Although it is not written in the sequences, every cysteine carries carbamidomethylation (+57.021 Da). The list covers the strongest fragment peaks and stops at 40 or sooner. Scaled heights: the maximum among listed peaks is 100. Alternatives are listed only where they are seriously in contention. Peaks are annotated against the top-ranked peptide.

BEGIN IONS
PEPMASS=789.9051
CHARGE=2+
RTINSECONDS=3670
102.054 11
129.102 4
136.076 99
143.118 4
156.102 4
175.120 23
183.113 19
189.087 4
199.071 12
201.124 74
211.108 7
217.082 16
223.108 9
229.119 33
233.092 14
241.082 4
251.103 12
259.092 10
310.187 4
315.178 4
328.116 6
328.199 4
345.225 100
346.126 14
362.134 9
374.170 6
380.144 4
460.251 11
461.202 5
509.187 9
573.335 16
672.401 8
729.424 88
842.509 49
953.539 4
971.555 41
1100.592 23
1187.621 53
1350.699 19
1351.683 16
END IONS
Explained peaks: 175.120 = y1 +R; 345.225 = y3 +GI; 460.251 = y4 +D; 573.335 = y5 +L; 672.401 = y6 +V; 729.424 = y7 +G; 842.509 = y8 +I; 971.555 = y9 +E; 1100.592 = y10 +E; 1187.621 = y11 +S; 1350.699 = y12 +Y; 229.119 = b2 +EV; 328.199 = y3-NH3; 953.539 = y9-H2O; 211.108 = b2-H2O; 374.170 = b3-H2O; 461.202 = b4-H2O; 102.054 = a1; 201.124 = a2; 189.087 = int SE-CO; 199.071 = int SE-H2O; 217.082 = int SE; 223.108 = int YS-CO; 233.092 = int YS-H2O; 241.082 = int EE-H2O; 251.103 = int YS; 259.092 = int EE; 328.116 = int SEE-H2O; 346.126 = int SEE; 362.134 = int YSE-H2O; 380.144 = int YSE; 509.187 = int YSEE; 136.076 = Y immonium
Top candidate: EVYSEEIGVLDGIR
Estimated confidence: very high
Alternative assignments: none
Modifications: none
Theoretical neutral mass: 1577.7937 Da
Precursor error: +1.2 ppm
Explained intensity: 94%
Bond coverage: 11 of 13
Residues whose order the peaks leave open: E1-V2, G12-I13

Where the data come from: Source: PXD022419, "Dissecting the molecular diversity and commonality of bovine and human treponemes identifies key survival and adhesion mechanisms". Conditions of this sample: material: cell pellet. Enzyme used for proteolysis: trypsin. Instrument = Q Exactive.